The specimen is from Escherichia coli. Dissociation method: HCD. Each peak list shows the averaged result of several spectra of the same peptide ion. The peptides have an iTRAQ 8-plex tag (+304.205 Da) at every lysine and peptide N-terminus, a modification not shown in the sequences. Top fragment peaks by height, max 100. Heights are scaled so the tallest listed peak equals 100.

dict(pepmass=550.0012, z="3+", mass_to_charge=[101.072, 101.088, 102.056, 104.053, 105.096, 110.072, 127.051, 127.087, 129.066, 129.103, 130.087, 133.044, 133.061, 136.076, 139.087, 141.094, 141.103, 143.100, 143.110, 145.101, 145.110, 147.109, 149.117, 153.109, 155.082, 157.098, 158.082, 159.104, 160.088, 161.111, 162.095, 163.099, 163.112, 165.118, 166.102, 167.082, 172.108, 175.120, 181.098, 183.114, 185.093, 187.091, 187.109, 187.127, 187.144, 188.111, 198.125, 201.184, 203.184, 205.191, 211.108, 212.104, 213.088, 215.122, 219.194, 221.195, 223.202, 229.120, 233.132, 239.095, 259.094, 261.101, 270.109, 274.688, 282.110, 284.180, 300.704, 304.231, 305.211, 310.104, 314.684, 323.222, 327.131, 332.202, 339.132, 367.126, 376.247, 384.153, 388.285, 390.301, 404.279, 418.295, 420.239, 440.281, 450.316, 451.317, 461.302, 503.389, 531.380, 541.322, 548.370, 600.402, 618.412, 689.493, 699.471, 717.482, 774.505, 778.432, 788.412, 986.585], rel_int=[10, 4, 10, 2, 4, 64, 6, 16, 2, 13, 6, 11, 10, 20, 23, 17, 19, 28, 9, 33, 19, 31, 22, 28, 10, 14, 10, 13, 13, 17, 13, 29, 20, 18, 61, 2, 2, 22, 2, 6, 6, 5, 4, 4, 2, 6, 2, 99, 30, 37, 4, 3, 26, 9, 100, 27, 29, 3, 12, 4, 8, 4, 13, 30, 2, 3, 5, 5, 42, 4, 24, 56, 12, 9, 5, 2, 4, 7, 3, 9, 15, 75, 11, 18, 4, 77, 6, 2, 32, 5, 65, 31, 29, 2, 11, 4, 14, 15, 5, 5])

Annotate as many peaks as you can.
- 451.32: y1
- 548.37: y2
- 274.69: y2++
- 418.30: b1
- 531.38: b2
- 618.41: b3
- 717.48: b4
- 774.51: b5
- 986.59: b7
- 600.40: b3-H2O
- 699.47: b4-H2O
- 390.30: a1
- 503.39: a2
- 689.49: a4
- 270.11: int GPD
- 327.13: int PDN
- 384.15: int GPDN
- 305.21: intact tag

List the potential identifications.
LISVGPDNPK (0.99)

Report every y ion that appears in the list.
y1 and y2.

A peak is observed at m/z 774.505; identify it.
m/z 774.505 is assigned as b5, that is, the first 5 residues (LISVG), charge 1+.

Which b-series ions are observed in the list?
b1, b2, b3, b4, b5 and b7.